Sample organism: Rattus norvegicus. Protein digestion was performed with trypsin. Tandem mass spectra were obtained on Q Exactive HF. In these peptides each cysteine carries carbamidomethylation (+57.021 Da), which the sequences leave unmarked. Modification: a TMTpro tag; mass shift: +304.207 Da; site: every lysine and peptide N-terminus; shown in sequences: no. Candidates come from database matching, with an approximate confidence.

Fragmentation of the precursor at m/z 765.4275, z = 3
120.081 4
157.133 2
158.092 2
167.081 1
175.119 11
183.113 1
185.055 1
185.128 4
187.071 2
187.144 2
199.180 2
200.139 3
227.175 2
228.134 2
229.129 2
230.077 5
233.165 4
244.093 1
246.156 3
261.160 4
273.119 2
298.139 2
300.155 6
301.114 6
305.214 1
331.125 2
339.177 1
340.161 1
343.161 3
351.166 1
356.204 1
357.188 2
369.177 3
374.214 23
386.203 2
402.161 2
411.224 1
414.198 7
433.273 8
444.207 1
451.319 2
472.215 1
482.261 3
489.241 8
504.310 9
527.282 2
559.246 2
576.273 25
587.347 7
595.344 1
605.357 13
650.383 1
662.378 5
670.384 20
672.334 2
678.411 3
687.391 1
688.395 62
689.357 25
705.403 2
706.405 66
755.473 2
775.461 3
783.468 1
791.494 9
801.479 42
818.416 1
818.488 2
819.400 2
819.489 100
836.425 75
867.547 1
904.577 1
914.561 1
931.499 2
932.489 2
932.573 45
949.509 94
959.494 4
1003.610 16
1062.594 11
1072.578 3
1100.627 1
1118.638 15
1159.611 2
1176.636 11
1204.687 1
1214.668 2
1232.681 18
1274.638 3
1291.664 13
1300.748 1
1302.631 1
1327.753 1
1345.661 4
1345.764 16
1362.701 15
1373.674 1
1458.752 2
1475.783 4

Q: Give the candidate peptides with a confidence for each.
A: QATTIIADNIIFLSDQAR
Confidence: very high, 99%

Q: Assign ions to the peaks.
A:
- 120.081: immonium F
- 157.133: int IA-28
- 158.092: y1-17
- 175.119: y1
- 185.128: int IA
- 187.071: int AD
- 199.180: int II-28
- 200.139: int NI-28
- 227.175: int II
- 228.134: int NI
- 229.129: y2-17
- 230.077: int DN
- 233.165: int IF-28
- 244.093: int DQ
- 246.156: y2
- 261.160: int IF
- 300.155: int IAD
- 301.114: int ADN
- 305.214: intact tag
- 331.125: int SDQ
- 343.161: int DNI
- 356.204: y3-18
- 357.188: y3-17
- 374.214: y3
- 402.161: int SDQA
- 414.198: int IADN
- 433.273: b1
- 444.207: int LSDQ
- 472.215: y4-17
- 489.241: y4
- 504.310: b2
- 559.246: y5-17
- 576.273: y5
- 587.347: b3-18
- 605.357: b3
- 672.334: y6-17
- 678.411: a4
- 688.395: b4-18
- 689.357: y6
- 706.405: b4
- 791.494: a5
- 801.479: b5-18
- 818.416: y7-18
- 819.400: y7-17
- 819.489: b5
- 836.425: y7
- 904.577: a6
- 914.561: b6-18
- 931.499: y17^2
- 932.489: y8-17
- 932.573: b6
- 949.509: y8
- 1003.610: b7
- 1062.594: y9
- 1100.627: b8-18
- 1118.638: b8
- 1159.611: y10-17
- 1176.636: y10
- 1204.687: a9
- 1214.668: b9-18
- 1232.681: b9
- 1274.638: y11-17
- 1291.664: y11
- 1327.753: b10-18
- 1345.764: b10
- 1362.701: y12
- 1458.752: y13-17
- 1475.783: y13

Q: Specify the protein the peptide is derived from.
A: Single-stranded DNA-binding protein, mitochondrial (Ssbp1, P28042), residues 128 to 145.

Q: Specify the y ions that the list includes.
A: y1, y2, y3, y4, y5, y6, y7, y8, y9, y10, y11, y12, y13 and y17.